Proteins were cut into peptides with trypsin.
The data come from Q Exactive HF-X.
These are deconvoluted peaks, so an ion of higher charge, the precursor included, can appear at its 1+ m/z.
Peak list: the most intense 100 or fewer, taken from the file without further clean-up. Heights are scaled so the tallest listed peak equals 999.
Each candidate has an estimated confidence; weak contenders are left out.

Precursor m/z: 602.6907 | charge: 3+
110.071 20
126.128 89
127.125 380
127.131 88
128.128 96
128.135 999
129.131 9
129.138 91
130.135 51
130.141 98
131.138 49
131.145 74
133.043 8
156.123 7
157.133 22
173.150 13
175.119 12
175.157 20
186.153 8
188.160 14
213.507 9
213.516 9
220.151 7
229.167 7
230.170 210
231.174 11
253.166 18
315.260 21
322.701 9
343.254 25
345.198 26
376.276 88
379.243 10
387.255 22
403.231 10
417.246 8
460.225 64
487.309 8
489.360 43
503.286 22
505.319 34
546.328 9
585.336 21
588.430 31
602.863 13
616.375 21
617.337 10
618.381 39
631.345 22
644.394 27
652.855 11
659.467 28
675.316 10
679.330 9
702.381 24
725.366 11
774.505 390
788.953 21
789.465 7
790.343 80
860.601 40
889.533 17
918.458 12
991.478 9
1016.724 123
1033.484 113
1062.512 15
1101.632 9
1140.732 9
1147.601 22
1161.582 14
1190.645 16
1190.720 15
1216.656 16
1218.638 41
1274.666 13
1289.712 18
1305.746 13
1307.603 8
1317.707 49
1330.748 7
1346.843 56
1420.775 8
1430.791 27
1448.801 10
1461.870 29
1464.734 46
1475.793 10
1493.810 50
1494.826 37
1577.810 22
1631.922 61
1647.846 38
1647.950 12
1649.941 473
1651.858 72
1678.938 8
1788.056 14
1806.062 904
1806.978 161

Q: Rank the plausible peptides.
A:
* (tmt)-DDSQDK(tmt)AVLK(tmt) - 99%

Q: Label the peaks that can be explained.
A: {"126.128": "reporter ion", "127.125": "reporter ion", "127.131": "reporter ion", "128.128": "reporter ion", "128.135": "reporter ion", "129.131": "reporter ion", "129.138": "reporter ion", "130.135": "reporter ion", "130.141": "reporter ion", "131.138": "reporter ion", "131.145": "reporter ion", "230.170": "cleaved tag", "231.174": "cleaved tag M+1", "345.198": "b1", "376.276": "y1", "460.225": "b2", "489.360": "y2", "588.430": "y3", "659.467": "y4", "675.316": "b4", "790.343": "b5", "1016.724": "y5", "1147.601": "b6", "1190.645": "a7", "1218.638": "b7", "1289.712": "a8", "1317.707": "b8", "1346.843": "y8", "1430.791": "b9", "1461.870": "y9", "1806.062": "precursor"}

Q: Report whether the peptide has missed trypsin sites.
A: 1, namely after K6.

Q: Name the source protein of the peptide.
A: Carbonic anhydrase 2 (CA2, P00918), residues 71 to 80 (other genes whose proteins hold it: 1).

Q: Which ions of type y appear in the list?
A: y1, y2, y3, y4, y5, y8 and y9.

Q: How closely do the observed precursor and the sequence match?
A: Error in ppm: 0.0 (calculated m/z 602.6907).